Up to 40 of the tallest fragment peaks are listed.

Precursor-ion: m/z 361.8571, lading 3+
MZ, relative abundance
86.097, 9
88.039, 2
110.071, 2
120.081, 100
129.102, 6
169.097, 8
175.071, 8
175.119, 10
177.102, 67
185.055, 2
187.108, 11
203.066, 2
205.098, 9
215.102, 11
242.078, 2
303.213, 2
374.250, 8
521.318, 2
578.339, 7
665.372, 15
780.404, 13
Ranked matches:
1. GFVDSGFAKR [0.99]
Chemical formula: C49H74N14O14
Mass error: -1.3 ppm
Explained intensity: 91%
Cleavages seen: 8 of 9
Precursor neutral mass: 1082.549 Da
Assigned peaks: 120.08: imm(F) | 177.10: a(2) | 665.37: y(6) | 780.40: y(7) | 187.11: int VD-CO | 215.10: int VD | 175.12: y(1) | 205.10: b(2) | 374.25: y(3) | 175.07: int DS-CO | 578.34: y(5) | 203.07: int DS | 303.21: y(2) | 88.04: imm(D) | 185.06: int DS-H2O | 521.32: y(4)

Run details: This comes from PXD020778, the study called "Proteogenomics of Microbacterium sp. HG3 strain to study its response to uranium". The sample is from Microbacterium sp. Experimental condition: strain: HG3. Proteins were digested with trypsin. Analysis was carried out on Q Exactive HF.